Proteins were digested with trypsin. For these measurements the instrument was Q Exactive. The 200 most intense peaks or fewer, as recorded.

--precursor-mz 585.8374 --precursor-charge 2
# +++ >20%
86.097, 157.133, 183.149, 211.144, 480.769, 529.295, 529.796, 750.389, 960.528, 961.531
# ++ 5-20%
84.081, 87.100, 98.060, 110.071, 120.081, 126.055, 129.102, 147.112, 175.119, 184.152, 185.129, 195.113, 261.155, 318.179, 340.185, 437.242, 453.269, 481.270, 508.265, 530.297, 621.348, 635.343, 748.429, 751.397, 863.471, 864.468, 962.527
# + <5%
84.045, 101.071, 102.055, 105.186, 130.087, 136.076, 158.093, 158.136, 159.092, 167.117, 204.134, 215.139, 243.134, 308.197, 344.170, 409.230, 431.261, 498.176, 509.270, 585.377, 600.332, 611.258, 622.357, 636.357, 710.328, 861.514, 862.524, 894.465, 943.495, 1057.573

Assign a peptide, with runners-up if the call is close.
IPPIELFWR [99%]

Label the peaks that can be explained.
mz,ion
175.119,y1 +R
508.265,y3 +FW
621.348,y4 +L
750.389,y5 +E
863.471,y6 +I
960.528,y7 +P
480.769,y7++
1057.573,y8 +P
529.295,y8++
211.144,b2 +IP
308.197,b3 +P
158.093,y1-NH3
344.170,y2-NH3
943.495,y7-NH3
183.149,a2
167.117,internal-PP-CO
195.113,internal-PP
215.139,internal-IE-CO
243.134,internal-IE
340.185,internal-PIE
453.269,internal-PIEL
84.045,Imm-E-H2O
86.097,Imm-L/I
102.055,Imm-E
120.081,Imm-F
159.092,Imm-W
87.100,Imm-L/I M+1
184.152,a2 M+1
481.270,y7++ M+1
509.270,y3 M+1
529.796,y8++ M+1
530.297,y8++ M+2
622.357,y4 M+1
751.397,y5 M+1
864.468,y6 M+1
961.531,y7 M+1
962.527,y7 M+2

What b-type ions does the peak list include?
b2 and b3.

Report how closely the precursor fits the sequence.
Referenced to the computed m/z of 585.8371, the error is +0.5 ppm.

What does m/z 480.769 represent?
The peak at m/z 480.769 comes from y7++, that is, the last 7 residues (PIELFWR), charge 2+.

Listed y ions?
y1, y3, y4, y5, y6, y7 and y8.